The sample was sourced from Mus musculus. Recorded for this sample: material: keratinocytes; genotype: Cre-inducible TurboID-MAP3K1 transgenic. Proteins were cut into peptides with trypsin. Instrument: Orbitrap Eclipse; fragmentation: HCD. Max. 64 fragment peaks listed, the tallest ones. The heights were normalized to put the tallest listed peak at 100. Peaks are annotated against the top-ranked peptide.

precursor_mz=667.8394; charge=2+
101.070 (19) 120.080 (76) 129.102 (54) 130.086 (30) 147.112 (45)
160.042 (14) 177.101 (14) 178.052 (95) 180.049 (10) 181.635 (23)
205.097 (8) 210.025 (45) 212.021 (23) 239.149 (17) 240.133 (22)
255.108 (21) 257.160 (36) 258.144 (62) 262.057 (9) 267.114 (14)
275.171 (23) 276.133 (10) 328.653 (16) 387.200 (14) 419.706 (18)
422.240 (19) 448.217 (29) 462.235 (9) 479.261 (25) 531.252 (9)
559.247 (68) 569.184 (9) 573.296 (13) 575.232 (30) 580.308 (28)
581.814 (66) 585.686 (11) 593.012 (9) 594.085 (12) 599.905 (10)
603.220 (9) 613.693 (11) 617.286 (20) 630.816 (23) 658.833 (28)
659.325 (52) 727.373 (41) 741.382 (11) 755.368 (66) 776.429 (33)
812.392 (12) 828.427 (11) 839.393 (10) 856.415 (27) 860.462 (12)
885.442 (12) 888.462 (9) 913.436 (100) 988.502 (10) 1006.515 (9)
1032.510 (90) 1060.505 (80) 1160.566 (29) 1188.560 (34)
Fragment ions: 101.070 = imm(Q), 120.080 = imm(F), 129.102 = y(1)-H2O, 130.086 = y(1)-NH3, 147.112 = y(1), 177.101 = int(GF-CO), 205.097 = int(GF), 257.160 = y(2)-H2O, 258.144 = y(2)-NH3, 275.171 = y(2), 276.133 = int(FQ), 328.653 = b(5)++, 387.200 = int(RTE), 419.706 = b(7)-H2O++, 422.240 = y(3), 448.217 = b(8)-H2O++, 462.235 = y(4)-NH3, 479.261 = y(4), 531.252 = a(4), 559.247 = b(4), 573.296 = y(10)-NH3++, 580.308 = y(5), 581.814 = y(10)++, 658.833 = p-H2O++, 659.325 = p-NH3++, 727.373 = a(6), 755.368 = b(6), 776.429 = y(7), 839.393 = b(7)-NH3, 856.415 = b(7), 885.442 = a(8), 913.436 = b(8), 988.502 = y(9)-H2O, 1006.515 = y(9), 1032.510 = a(9), 1060.505 = b(9), 1160.566 = a(10), 1188.560 = b(10)
Putative peptide: D[Carbamidomethyl]RTEPVTGFQK, 0.60; [Carbamidomethyl]-DRTEPVTGFQK, 0.15; DRTE[Carbamidomethyl]PVTGFQK, 0.10
Positional isomers that this scan does not fully resolve.
Source protein: Lipoamide acyltransferase component of branched-chain alpha-keto acid dehydrogenase complex, mitochondrial (Dbt, P53395); Position in protein: 251-261; Species: Mus musculus; Measured neutral mass: 1333.664 Da